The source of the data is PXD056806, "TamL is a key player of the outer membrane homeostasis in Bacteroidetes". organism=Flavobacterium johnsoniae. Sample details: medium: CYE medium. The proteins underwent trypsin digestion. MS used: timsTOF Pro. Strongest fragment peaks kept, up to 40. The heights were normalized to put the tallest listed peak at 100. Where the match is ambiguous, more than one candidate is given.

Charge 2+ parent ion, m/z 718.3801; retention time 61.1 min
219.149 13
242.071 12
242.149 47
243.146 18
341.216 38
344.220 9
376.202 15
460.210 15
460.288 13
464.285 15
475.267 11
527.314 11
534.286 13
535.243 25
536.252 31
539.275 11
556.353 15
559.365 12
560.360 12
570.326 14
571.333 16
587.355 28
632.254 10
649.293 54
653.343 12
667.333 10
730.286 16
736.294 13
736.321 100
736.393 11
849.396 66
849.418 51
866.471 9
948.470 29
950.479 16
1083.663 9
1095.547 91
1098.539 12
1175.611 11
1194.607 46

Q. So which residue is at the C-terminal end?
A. The residue is arginine (R).

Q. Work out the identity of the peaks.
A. 242.149 b2+; 341.216 b3+; 460.210 y4-H2O+; 535.243 y5+; 539.275 y10-H2O++; 570.326 b5-NH3+; 587.355 b5+; 632.254 y6-NH3+; 649.293 y6+; 736.321 y7+; 849.396 y8+; 948.470 y9+; 1095.547 y10+; 1194.607 y11+

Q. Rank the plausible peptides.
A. {"LQVFVISNGTDSR": "99%"}

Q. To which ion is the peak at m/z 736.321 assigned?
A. The peak at m/z 736.321 belongs to y7+, i.e. the last 7 residues (SNGTDSR), charge 1+.

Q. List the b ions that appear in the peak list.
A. b2, b3 and b5.

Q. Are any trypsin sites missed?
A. Zero.